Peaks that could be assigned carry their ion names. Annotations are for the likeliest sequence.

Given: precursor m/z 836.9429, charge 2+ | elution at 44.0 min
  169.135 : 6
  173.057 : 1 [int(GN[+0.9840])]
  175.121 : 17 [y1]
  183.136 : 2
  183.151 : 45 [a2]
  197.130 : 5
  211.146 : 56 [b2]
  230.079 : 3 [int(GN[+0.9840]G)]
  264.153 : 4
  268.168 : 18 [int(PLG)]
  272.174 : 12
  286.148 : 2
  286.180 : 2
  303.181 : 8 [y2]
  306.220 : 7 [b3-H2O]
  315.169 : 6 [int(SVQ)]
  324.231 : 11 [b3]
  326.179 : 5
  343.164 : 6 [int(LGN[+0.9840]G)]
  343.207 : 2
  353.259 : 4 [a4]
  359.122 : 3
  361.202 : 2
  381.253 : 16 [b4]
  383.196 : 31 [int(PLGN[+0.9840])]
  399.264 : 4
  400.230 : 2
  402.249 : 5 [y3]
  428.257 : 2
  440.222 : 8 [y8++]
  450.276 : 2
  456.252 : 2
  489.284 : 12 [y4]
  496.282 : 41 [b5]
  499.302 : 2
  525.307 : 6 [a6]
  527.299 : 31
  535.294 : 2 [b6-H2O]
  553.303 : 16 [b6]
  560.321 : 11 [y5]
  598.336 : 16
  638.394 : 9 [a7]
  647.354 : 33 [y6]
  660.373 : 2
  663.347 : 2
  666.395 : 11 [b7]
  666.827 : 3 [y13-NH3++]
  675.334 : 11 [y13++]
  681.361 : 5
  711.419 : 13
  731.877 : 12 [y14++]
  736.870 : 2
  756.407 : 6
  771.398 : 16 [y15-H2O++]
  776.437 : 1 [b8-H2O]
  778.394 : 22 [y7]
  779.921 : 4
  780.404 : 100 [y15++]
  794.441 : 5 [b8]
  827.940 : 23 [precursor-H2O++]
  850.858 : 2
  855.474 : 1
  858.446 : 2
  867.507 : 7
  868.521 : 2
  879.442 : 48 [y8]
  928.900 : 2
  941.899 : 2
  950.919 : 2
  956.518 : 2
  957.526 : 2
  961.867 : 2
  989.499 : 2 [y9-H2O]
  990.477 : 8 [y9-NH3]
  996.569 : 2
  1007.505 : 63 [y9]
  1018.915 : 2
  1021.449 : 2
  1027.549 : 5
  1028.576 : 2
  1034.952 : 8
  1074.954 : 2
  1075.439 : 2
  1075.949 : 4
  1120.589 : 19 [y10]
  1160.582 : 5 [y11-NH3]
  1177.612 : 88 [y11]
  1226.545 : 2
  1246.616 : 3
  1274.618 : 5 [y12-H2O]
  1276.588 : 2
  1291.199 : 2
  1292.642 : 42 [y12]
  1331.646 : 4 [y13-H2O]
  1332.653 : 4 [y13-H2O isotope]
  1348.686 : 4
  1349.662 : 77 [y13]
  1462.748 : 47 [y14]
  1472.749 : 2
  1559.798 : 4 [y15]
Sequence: LPLGN[+0.9840]GIQTMSASVQR - 0.99
Formula: C70H121N21O24S; Mass error: +5.9 ppm; Explained intensity: 83%; Cleavages seen: 15 of 15; Source protein: Autoimmune regulator (AIRE, O43918); Residues: 175-190; Species: Homo sapiens; Precursor neutral mass: 1671.871 Da

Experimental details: The sample is from Homo sapiens. The peptides result from digestion with trypsin. MS/MS fragmentation: HCD.